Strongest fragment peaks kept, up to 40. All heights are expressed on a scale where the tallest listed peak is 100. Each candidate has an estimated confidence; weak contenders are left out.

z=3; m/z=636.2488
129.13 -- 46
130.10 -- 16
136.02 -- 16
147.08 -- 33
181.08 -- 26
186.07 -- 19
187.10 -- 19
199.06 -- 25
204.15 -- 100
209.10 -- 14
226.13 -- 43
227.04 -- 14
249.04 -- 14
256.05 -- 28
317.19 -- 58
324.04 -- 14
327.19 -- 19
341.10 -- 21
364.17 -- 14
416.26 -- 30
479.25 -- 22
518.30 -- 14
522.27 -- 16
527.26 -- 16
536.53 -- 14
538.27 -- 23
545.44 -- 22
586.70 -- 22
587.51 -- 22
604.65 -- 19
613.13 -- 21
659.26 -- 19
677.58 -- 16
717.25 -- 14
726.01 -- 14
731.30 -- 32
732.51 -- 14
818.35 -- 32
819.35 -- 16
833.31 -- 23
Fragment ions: 147.08 (y1 +K) | 204.15 (y2 +G) | 317.19 (y3 +L) | 416.26 (y4 +V) | 545.44 (y5 +E) | 659.26 (y6 +N) | 129.13 (y1-18) | 186.07 (y2-18) | 187.10 (y2-17) | 226.13 (b2-18) | 341.10 (b3-18) | 518.30 (b9-98(2+)) | 726.01 (y13-98(2+) or y12(2+))
Candidate sequences:
1. ENDPEHDES[Phospho]DNEVLGK, firm
Modified residues: phosphorylation on S9; Chemical formula: C73H112N21O37P; Share of listed intensity explained: 46%; Precursor neutral mass: 1905.725 Da

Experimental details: Organism of origin: Mus musculus. Measurements were performed with Orbitrap Fusion Lumos as the instrument. Fragments were measured at unit resolution, so match them within 0.5 m/z.